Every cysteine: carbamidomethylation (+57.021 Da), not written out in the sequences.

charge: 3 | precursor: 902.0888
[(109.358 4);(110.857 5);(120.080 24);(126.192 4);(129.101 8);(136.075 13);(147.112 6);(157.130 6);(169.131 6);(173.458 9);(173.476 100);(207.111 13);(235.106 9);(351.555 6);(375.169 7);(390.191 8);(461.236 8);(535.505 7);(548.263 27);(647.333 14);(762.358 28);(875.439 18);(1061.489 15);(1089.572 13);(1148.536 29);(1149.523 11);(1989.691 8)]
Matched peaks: 147.112 is y1 +K | 390.191 is y3 +NE | 461.236 is y4 +A | 548.263 is y5 +S | 647.333 is y6 +V | 762.358 is y7 +D | 875.439 is y8 +I | 1148.536 is y11 +SDA | 235.106 is b2 +SF | 129.101 is y1-H2O | 207.111 is a2 | 120.080 is imm. F | 136.075 is imm. Y
Proposed sequence: SFSAGGGVGAGYGGGFNLSDAIDVSANEK
Confidence: high, 90%
Could also be: none in contention
Modifications: none | Monoisotopic mass: 2703.2413 Da | Explained intensity: 50% | Backbone bonds with an ion: 9 of 28 | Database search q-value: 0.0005 | Taxon: Labeo rohita | Neutral mass: 2703.245 Da | Residues whose order the peaks leave open: S1-F2, S3-L18, S19-A21, N27-E28

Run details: The sample was taken from Labeo rohita. Enzyme used for proteolysis: trypsin. The instrument was Orbitrap Fusion, and the fragmentation method was HCD.